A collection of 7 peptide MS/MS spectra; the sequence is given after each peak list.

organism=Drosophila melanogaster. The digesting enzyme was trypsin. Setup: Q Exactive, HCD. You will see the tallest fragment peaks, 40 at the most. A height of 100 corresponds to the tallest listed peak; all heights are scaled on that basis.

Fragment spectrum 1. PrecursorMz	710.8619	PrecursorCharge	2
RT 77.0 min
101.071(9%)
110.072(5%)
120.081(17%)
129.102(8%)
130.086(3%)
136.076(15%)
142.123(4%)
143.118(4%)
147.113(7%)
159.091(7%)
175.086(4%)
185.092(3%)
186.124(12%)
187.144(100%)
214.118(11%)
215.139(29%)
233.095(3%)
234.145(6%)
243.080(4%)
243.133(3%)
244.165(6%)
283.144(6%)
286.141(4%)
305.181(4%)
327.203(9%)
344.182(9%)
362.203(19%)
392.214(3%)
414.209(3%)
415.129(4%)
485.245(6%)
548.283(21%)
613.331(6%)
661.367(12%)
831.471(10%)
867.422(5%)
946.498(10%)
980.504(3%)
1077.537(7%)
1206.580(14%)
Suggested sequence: TIEMDGLLWGASK (99%)
Identified fragments: 147.113: y(1), 234.145: y(2), 305.181: y(3), 362.203: y(4), 548.283: y(5), 661.367: y(6), 831.471: y(8), 946.498: y(9), 1077.537: y(10), 1206.580: y(11), 215.139: b(2), 344.182: b(3), 129.102: y(1)-H2O, 130.086: y(1)-NH3, 187.144: a(2), 243.133: int. IE, 286.141: int. DGL, 159.091: immonium W

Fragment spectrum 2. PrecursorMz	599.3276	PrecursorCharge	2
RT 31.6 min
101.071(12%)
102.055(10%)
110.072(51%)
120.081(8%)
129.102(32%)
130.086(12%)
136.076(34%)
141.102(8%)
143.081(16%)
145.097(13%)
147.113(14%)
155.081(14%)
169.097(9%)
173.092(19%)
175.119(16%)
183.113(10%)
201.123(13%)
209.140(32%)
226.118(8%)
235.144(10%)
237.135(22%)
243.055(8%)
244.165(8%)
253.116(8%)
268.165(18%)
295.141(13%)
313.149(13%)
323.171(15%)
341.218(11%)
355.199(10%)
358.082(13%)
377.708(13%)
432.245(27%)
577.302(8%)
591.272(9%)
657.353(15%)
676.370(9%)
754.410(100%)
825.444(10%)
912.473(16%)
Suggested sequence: ATLSAPPQPSTK (99%)
Identified fragments: 147.113: y(1), 432.245: y(4), 657.353: y(6), 754.410: y(7), 377.708: y(7)++, 825.444: y(8), 912.473: y(9), 173.092: b(2), 129.102: y(1)-H2O, 130.086: y(1)-NH3, 155.081: b(2)-H2O, 268.165: b(3)-H2O, 355.199: b(4)-H2O, 145.097: a(2), 141.102: int. AP-CO, 169.097: int. AP, 183.113: int. LS-H2O, 201.123: int. LS, 226.118: int. PQ, 295.141: int. QPS-H2O, 313.149: int. QPS, 323.171: int. PPQ, 101.071: immonium Q

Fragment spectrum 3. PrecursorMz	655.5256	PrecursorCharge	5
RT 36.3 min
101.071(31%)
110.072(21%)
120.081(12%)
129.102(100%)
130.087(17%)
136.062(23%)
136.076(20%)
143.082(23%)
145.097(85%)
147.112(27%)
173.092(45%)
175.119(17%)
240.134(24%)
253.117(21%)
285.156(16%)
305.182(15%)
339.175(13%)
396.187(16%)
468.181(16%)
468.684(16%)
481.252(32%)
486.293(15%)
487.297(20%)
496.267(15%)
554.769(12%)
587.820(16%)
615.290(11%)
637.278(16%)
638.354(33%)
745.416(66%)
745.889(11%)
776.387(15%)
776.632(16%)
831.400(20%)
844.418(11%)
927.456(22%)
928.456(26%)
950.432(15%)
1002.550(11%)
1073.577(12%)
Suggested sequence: TADEKEAVEDKPNQTQDVTTAEKPTLESAK (90%)
Identified fragments: 147.112: y(1), 305.182: y(3), 745.416: y(7), 1002.550: y(9), 1073.577: y(10), 587.820: y(11)++, 638.354: y(12)++, 173.092: b(2), 844.418: b(8), 950.432: b(17)++, 129.102: y(1)-H2O, 130.087: y(1)-NH3, 145.097: a(2), 101.071: immonium Q

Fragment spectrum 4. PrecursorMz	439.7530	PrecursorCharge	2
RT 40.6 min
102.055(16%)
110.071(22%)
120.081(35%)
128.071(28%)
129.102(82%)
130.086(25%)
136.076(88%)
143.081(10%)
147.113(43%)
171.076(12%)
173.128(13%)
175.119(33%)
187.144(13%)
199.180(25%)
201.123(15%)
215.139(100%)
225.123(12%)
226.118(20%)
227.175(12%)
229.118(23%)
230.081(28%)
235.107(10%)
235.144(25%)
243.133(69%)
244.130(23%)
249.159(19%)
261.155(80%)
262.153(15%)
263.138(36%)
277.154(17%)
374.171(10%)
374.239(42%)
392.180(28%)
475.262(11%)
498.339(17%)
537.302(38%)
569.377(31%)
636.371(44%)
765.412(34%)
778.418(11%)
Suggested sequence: IEVYLNK (99%)
Identified fragments: 147.113: y(1), 261.155: y(2), 374.239: y(3), 537.302: y(4), 636.371: y(5), 765.412: y(6), 243.133: b(2), 129.102: y(1)-H2O, 130.086: y(1)-NH3, 244.130: y(2)-NH3, 225.123: b(2)-H2O, 215.139: a(2), 201.123: int. EV-CO, 229.118: int. EV, 235.144: int. VY-CO, 249.159: int. YL-CO, 263.138: int. VY, 277.154: int. YL, 374.171: int. EVY-H2O, 392.180: int. EVY, 102.055: immonium E, 136.076: immonium Y

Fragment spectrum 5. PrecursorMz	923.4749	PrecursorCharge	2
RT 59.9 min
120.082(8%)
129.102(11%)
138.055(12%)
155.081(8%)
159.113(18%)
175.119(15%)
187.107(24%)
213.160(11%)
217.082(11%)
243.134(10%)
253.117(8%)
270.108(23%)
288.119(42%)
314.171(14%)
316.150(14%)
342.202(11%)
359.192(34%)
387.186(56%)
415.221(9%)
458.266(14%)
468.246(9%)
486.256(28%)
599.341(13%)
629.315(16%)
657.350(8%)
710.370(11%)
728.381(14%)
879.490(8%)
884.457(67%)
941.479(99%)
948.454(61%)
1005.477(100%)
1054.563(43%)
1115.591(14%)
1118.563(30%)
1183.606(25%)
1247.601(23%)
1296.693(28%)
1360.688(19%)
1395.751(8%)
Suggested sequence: ATDVVLEIGPGTGNM[Oxidation]TVR (90%)
Identified fragments: 175.119: y(1), 948.454: y(9), 1005.477: y(10), 1118.563: y(11), 1247.601: y(12), 1360.688: y(13), 288.119: b(3), 387.186: b(4), 486.256: b(5), 599.341: b(6), 728.381: b(7), 884.457: y(9)-CH4SO, 941.479: y(10)-CH4SO, 1054.563: y(11)-CH4SO, 1183.606: y(12)-CH4SO, 1296.693: y(13)-CH4SO, 1395.751: y(14)-CH4SO, 155.081: b(2)-H2O, 270.108: b(3)-H2O, 468.246: b(5)-H2O, 710.370: b(7)-H2O, 359.192: a(4), 213.160: int. VL, 217.082: int. TD, 243.134: int. LE, 314.171: int. DVV, 316.150: int. TDV, 342.202: int. VLE, 415.221: int. TDVV

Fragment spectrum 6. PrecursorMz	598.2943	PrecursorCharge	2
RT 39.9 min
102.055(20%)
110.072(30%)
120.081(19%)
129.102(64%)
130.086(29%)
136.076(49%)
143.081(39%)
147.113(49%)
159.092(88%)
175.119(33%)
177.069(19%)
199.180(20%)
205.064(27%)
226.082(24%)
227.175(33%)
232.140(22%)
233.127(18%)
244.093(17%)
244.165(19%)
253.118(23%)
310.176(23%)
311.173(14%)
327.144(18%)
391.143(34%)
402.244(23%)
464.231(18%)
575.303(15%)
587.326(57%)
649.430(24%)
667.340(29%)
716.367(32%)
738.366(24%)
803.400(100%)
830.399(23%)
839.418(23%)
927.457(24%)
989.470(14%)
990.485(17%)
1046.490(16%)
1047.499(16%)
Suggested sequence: ENLTYEEAVK (99%)
Identified fragments: 147.113: y(1), 575.303: y(5), 738.366: y(6), 839.418: y(7), 244.093: b(2), 129.102: y(1)-H2O, 130.086: y(1)-NH3, 226.082: b(2)-H2O, 102.055: a(1), 136.076: immonium Y

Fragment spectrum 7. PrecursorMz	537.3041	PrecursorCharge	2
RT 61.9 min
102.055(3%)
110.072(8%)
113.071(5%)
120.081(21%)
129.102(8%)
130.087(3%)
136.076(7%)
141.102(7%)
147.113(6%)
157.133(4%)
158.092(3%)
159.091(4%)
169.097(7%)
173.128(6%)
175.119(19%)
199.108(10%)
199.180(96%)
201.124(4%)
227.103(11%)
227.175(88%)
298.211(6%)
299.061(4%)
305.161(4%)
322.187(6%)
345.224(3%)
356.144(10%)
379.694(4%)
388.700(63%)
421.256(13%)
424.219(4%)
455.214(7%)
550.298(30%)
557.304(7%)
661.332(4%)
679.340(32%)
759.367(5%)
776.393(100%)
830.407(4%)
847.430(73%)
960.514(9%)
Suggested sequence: LLAPEEVFR (99%)
Identified fragments: 175.119: y(1), 322.187: y(2), 421.256: y(3), 550.298: y(4), 679.340: y(5), 776.393: y(6), 388.700: y(6)++, 847.430: y(7), 424.219: y(7)++, 960.514: y(8), 227.175: b(2), 298.211: b(3), 158.092: y(1)-NH3, 305.161: y(2)-NH3, 661.332: y(5)-H2O, 759.367: y(6)-NH3, 379.694: y(6)-H2O++, 830.407: y(7)-NH3, 199.180: a(2), 141.102: int. AP-CO, 169.097: int. AP, 199.108: int. PE-CO, 227.103: int. PE, 356.144: int. PEE, 455.214: int. PEEV, 102.055: immonium E, 120.081: immonium F